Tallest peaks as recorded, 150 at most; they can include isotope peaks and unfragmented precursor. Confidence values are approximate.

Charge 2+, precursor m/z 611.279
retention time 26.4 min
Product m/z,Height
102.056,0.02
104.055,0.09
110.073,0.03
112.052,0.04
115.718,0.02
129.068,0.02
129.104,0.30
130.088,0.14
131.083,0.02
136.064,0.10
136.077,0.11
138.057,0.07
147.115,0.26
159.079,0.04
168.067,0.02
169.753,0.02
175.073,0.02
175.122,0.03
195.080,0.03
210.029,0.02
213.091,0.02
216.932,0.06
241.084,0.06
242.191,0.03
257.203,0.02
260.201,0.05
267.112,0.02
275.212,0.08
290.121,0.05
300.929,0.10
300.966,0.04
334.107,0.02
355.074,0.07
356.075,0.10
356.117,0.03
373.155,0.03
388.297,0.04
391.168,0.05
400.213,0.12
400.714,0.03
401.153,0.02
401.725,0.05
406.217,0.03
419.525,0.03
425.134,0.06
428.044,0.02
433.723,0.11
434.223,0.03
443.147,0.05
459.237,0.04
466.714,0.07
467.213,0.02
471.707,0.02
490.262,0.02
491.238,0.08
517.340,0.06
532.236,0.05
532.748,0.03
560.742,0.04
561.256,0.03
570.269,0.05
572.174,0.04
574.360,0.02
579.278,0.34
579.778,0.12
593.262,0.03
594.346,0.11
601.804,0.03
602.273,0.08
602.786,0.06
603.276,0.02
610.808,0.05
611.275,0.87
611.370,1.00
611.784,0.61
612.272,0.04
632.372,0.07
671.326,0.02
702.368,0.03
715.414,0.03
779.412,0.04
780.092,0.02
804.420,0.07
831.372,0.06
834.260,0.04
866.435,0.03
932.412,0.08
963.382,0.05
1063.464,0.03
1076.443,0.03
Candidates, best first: {"[Gln->pyro-Glu]-QEDSM[Oxidation]DELKK": "99%"}
Modifications: cyclisation to pyroglutamate on the N-terminus and oxidation on M5
Formula: C49H80N12O22S
Calculated monoisotopic mass: 1220.5231 Da
Intensity explained: 43%
Bond coverage: 8 of 9
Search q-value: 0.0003
Observed mass: 1220.543 Da
Marked peaks: 611.275 precursor^2+ | 579.278 precursor-CH4SO^2+ | 129.104 y1-H2O | 147.115 y1 | 130.088 y1-NH3 | 579.778 precursor-CH4SO^2+ M+1 | 433.723 y7^2+ | 104.055 imm. M | 602.273 precursor-H2O^2+ | 275.212 y2 | 491.238 y8^2+ | 632.372 y5 | 241.084 b2 | 517.340 y4 | 425.134 b4-H2O | 443.147 b4 | 401.725 y7-CH4SO^2+ | 572.174 b5-H2O | 779.412 y6 | 459.237 y8-CH4SO^2+ | 834.260 b7 | 388.297 y3 | 866.435 y7 | 356.117 b3 | 434.223 y7^2+ M+1 | 257.203 y2-H2O | 213.091 a2 | 102.056 imm. E

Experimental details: Sample conditions: material: bacterial cells; medium: meat simulation medium; time: exponential growth phase. Cleavage enzyme: trypsin. Acquisition: HCD on Q Exactive HF-X.